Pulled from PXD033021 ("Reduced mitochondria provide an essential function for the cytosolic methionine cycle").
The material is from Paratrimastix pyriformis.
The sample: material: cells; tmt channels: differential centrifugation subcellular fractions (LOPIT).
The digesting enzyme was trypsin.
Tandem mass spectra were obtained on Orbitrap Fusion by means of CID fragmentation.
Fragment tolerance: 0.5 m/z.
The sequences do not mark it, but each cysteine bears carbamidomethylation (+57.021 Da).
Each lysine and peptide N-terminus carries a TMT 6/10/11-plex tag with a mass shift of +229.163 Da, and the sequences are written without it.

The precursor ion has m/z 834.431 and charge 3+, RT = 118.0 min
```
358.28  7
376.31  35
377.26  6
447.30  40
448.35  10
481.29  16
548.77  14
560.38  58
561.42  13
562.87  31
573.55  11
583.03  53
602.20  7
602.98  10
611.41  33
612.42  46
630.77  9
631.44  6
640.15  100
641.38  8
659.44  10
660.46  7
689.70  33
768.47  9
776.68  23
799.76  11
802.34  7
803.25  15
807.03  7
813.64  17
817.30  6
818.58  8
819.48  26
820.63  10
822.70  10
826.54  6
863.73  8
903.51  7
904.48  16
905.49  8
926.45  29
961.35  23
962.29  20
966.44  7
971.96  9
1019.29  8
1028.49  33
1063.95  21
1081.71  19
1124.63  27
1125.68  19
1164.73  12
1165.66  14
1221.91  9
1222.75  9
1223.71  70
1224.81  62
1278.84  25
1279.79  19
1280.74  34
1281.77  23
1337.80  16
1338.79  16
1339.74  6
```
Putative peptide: ICCLGAGYVGGPTM[+15.9949]CVIAK, probability 99%
Chemical formula: C102[13C]8H183N25[15N]2O30S4
Calculated monoisotopic mass: 2500.2716 Da
Explained intensity: 74%
Bond coverage: 13 of 18
Measured neutral mass: 2500.271 Da
What each peak is: 640.15 is y10(2+), 1223.71 is b9, 1224.81 is b9 iso1, 560.38 is y3, 583.03 is y8(2+), 612.42 is b9(2+), 447.30 is y2, 376.31 is y1, 1280.74 is b10, 689.70 is y11(2+), 611.41 is y9(2+), 562.87 is b8(2+), 1124.63 is b8, 819.48 is y5, 1278.84 is y10, 1281.77 is b10 iso1, 961.35 is b7, 1063.95 is b18(2+), 1279.79 is y10 iso1, 1125.68 is b8 iso1, 904.48 is b6, 1337.80 is b11, 1338.79 is b11 iso1, 561.42 is y3 iso1, 1164.73 is y8, 799.76 is y13(2+), 659.44 is y4, 820.63 is y5 iso1, 448.35 is y2 iso1, 768.47 is b13(2+), 1221.91 is y9, 863.73 is y15(2+), 905.49 is b6 iso1, 1019.29 is b17-18(2+), 966.44 is y6, 358.28 is y1-18, 377.26 is y1 iso1